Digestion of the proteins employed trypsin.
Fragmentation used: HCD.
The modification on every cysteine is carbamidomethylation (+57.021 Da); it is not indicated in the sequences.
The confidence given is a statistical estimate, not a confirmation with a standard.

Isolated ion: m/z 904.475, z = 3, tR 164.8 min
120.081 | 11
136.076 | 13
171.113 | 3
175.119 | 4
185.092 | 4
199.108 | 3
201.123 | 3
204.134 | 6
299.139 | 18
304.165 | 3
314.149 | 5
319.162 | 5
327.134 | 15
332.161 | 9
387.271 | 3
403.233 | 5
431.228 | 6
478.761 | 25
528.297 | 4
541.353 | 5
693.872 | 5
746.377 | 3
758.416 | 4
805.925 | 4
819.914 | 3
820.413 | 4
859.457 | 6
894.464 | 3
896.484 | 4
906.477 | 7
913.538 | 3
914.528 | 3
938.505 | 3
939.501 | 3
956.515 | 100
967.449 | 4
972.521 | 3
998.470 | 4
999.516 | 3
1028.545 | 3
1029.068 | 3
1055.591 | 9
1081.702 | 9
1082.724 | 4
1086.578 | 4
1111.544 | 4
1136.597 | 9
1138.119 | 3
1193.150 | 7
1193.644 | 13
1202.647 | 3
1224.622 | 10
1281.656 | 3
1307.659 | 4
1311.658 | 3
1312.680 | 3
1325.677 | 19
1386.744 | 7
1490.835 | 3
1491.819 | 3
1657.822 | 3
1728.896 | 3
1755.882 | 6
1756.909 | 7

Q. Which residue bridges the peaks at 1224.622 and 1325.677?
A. The gap comes to 101.055. The residue that fits is threonine (T), residue mass 101.048.

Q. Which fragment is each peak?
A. y1 175.119 | y3 387.271 | y6 758.416 | y7 859.457 | y8 956.515 | y8^2 478.761 | y9 1055.591 | y9^2 528.297 | y10 1202.647 | y12 1386.744 | y12^2 693.872 | y18^2 1028.545 | y20^2 1136.597 | y21^2 1193.150 | b2 327.134 | b10 1224.622 | b11 1325.677 | b15 1755.882 | y8-H2O 938.505 | y8-NH3 939.501 | b11-H2O 1307.659 | b13-H2O^2 746.377 | b14-H2O^2 819.914 | b14-NH3^2 820.413 | a2 299.139 | internal TP-CO 171.113 | internal PS 185.092 | internal TP 199.108 | internal PSF-H2O 314.149 | internal PSF 332.161 | internal PSFV 431.228 | imm F 120.081 | imm Y 136.076 | y21^2 isotope 1193.644

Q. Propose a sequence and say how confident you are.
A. YYLTDIDRIATPSFVPTQQDVLR (99%)

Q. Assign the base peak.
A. The m/z 956.515 peak is y8, meaning the last 8 residues (PTQQDVLR), charge 1+.

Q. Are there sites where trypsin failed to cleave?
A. Yes, 1; the enzyme did not cut after R8.

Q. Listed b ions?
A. b2, b10, b11 and b15.